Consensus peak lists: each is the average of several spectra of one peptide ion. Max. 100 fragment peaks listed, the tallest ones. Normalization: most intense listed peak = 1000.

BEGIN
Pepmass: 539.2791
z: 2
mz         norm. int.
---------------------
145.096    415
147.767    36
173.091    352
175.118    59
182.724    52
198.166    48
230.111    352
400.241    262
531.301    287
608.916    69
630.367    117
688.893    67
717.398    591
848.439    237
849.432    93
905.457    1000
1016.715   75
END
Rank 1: TAGMSVGWIR
Reliability: 99%
Modifications: none; Elemental formula: C47H76N14O13S; Bonds covered: 6 of 9
What each peak is:
m/z 145.10: a2
m/z 173.09: b2
m/z 175.12: y1
m/z 230.11: b3
m/z 531.30: y4
m/z 630.37: y5
m/z 717.40: y6
m/z 848.44: y7
m/z 849.43: y7 13C
m/z 905.46: y8

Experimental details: The fragments were produced by HCD.